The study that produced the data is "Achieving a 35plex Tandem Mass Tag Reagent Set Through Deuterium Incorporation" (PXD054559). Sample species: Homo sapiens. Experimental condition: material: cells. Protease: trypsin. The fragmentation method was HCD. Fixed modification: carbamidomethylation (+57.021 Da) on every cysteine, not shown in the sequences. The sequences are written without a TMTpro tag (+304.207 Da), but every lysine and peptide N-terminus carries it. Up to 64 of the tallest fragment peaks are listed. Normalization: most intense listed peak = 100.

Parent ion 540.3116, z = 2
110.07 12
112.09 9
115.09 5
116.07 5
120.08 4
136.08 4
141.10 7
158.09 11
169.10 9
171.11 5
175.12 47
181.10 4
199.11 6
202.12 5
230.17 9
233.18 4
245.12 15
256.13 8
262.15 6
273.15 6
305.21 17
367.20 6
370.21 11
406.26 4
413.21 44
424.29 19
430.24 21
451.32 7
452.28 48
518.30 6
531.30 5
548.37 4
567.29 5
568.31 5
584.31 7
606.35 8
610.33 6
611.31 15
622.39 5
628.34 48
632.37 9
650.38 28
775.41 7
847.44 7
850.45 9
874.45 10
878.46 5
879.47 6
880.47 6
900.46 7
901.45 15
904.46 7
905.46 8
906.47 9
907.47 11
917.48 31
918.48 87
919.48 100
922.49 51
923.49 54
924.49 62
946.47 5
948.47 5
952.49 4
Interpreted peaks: y1+ (175.12), y2+ (262.15), y4+ (430.24), y6+ (628.34), b1+ (452.28), b3+ (650.38), y1-NH3+ (158.09), y2-NH3+ (245.12), y4-NH3+ (413.21), y6-H2O+ (610.33), y6-NH3+ (611.31), b3-H2O+ (632.37), a1+ (424.29), a3+ (622.39), precursor-H2O++ (531.30), internal-PAS (256.13), internal-PTPA (367.20), immonium R-NH3 (112.09), immonium F (120.08), tag ion (305.21)
Candidate sequences:
#1 FPTPASR - 0.90
PTMs: only the fixed ones
Formula: C43[13C]7H79N11[15N]2O13
Intensity explained: 36%
Bond coverage: 4 of 6
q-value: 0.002
Protein's organism: Homo sapiens
Order not fixed by the main ion series: P2-T3, P4-A5